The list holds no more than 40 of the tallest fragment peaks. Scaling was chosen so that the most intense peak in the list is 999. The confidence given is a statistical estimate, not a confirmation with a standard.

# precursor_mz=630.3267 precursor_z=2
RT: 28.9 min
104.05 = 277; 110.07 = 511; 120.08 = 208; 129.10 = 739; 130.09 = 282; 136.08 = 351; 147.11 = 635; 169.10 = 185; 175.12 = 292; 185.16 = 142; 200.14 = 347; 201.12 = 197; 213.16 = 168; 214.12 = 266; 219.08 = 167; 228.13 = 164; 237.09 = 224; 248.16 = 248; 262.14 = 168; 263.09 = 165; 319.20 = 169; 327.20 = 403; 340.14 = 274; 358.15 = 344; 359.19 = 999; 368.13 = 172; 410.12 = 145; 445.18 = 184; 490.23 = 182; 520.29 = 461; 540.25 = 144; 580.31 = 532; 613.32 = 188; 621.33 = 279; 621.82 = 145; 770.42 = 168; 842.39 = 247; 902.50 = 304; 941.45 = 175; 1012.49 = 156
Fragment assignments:
y1 +K: 147.11
y2 +D: 262.14
y3 +P: 359.19
y4 +M: 490.23
y8: 902.50
y9++ +H: 520.29
b3 +GYH: 358.15
b4 +S: 445.18
b7 +IIV: 770.42
y1-H2O: 129.10
y1-NH3: 130.09
b3-H2O: 340.14
b5-H2O: 540.25
precursor-NH3++: 621.82
internal IV-CO: 185.16
internal SI: 201.12
internal IV: 213.16
imm M: 104.05
imm H: 110.07
imm Y: 136.08
Possible identities:
#1 GYHSIIVMPDK (prob. 99%)
Mods: none | Calculated mass: 1258.6380 Da | Error: +0.7 ppm | Backbone bonds with an ion: 7 of 10 | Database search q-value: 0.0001 | Organism: Psylliodes chrysocephalus | Observed mass: 1258.639 Da | Residues whose order the peaks leave open: G1-Y2, I5-V7

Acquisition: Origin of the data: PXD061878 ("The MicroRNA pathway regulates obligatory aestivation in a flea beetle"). The specimen is from Psylliodes chrysocephalus. Experimental condition: material: whole body, adult females (pool of 4). Protein digestion was performed with trypsin. Mass spectrometer: Q Exactive. Fragmentation method: HCD.